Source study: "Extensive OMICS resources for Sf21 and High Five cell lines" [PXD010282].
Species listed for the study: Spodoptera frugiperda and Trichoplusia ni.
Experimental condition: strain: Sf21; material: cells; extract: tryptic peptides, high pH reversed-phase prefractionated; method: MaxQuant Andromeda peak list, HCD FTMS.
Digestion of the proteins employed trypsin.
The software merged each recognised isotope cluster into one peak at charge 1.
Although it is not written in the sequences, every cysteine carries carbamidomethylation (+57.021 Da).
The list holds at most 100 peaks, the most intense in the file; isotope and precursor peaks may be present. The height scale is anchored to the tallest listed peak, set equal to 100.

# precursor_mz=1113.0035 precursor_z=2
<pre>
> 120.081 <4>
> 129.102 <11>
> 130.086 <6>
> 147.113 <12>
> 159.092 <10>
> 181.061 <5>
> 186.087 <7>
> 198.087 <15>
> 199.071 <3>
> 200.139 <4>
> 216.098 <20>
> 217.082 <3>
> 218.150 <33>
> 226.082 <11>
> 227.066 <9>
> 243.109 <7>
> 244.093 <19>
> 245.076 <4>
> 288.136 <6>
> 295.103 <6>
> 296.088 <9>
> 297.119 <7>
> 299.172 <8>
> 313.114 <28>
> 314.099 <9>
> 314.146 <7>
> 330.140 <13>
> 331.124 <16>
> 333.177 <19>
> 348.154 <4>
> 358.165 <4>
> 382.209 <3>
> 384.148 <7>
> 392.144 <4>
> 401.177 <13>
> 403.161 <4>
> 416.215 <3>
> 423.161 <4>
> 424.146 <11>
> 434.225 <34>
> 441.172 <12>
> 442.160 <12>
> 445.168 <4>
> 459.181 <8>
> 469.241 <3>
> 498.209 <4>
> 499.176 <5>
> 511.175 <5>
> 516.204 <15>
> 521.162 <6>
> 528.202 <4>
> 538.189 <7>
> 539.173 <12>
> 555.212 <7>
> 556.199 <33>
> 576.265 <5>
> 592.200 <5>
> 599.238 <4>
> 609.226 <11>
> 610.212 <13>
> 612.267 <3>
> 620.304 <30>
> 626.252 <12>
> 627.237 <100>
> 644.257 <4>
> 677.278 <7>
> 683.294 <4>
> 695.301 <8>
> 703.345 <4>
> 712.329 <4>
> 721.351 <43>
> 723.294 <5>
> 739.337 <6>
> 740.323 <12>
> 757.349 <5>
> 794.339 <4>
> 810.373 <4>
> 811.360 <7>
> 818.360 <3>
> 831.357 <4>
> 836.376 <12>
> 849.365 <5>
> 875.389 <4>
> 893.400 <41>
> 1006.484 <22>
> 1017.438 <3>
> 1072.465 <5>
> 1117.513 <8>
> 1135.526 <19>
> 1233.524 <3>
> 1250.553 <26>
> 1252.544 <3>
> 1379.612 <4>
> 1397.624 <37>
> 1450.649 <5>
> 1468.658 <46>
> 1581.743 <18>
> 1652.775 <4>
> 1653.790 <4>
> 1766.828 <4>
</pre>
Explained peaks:
y1 +K: 147.113
y2 +A: 218.150
y3 +D: 333.177
y4 +T: 434.225
y5 +W: 620.304
y6 +T: 721.351
y7 +D: 836.376
y8 +G: 893.400
y9 +L: 1006.484
y10 +E: 1135.526
y11 +D: 1250.553
y12 +F: 1397.624
y13 +A: 1468.658
y14 +L: 1581.743
y15 +A: 1652.775
y16 +N: 1766.828
b2 +QD: 244.093
b3 +S: 331.124
b4 +Q: 459.181
b6 +NA: 644.257
b7 +L: 757.349
y1-H2O: 129.102
y1-NH3: 130.086
y2-H2O: 200.139
y4-H2O: 416.215
y6-H2O: 703.345
y7-H2O: 818.360
y8-H2O: 875.389
y10-H2O: 1117.513
y11-NH3: 1233.524
y12-H2O: 1379.612
y13-H2O: 1450.649
b2-H2O: 226.082
b2-NH3: 227.066
b3-H2O: 313.114
b3-NH3: 314.099
b4-H2O: 441.172
b4-NH3: 442.160
b5-H2O: 555.212
b5-NH3: 556.199
b6-H2O: 626.252
b6-NH3: 627.237
b7-H2O: 739.337
b7-NH3: 740.323
b8-H2O: 810.373
b8-NH3: 811.360
b10-H2O: 1072.465
a2: 216.098
int(NA): 186.087
int(DT-H2O): 199.071
int(DT): 217.082
int(QN): 243.109
int(DE): 245.076
int(TW): 288.136
int(NAL): 299.172
int(QNA): 314.146
int(SQN): 330.140
int(FDE): 392.144
int(SQNA): 401.177
int(DTW): 403.161
int(DSQN): 445.168
F immonium: 120.081
W immonium: 159.092
y15 iso1: 1653.790
Peptide call: QDSQNALAFDELGDTWTDAK
Estimated confidence: 99%
Molecular formula: C95H141N25O37; Calculated mass: 2223.9920 Da; Bonds covered: 18 of 19; Order not shown by the fragments: Q1-D2